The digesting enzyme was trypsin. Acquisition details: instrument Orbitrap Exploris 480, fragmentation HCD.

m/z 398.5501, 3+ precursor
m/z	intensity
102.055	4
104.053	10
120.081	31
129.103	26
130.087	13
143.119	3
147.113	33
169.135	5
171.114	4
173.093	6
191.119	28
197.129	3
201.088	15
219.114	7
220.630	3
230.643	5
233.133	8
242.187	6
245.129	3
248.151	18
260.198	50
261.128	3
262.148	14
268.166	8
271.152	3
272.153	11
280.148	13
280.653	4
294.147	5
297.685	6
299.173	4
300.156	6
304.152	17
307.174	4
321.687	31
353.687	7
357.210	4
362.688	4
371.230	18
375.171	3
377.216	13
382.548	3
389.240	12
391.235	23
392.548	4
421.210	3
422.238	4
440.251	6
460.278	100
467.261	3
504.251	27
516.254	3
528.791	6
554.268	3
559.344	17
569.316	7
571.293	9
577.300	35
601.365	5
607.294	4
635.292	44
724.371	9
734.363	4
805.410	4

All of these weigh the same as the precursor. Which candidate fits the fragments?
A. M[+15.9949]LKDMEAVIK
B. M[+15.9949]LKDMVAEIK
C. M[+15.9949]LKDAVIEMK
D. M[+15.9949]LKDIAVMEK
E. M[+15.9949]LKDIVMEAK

M[+15.9949]LKDMVAEIK, candidate B. The counts of b and y ions that match are 8 for A, 11 for B, 5 for C, 6 for D and 6 for E.

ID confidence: 99%
Matched peaks: 460.278 = y4+, 260.198 = y2+, 635.292 = b5+, 147.113 = y1+, 504.251 = b4+, 129.103 = y1-H2O+, 371.230 = y3-H2O+, 559.344 = y5+, 201.088 = int AE, 130.087 = y1-NH3+, 377.216 = p-CH4SO+++, 389.240 = y3+, 104.053 = M immonium, 571.293 = b5-CH4SO+, 233.133 = a2+, 300.156 = int VAE, 242.187 = y2-H2O+, 440.251 = b4-CH4SO+, 173.093 = int AE-CO, 230.643 = y4++, 607.294 = a5+, 734.363 = b6+, 171.114 = int VA, 392.548 = p-H2O+++, 102.055 = E immonium, 261.128 = b2+, 197.129 = b2-CH4SO+, 143.119 = int VA-CO, 467.261 = y8++, 375.171 = int KDM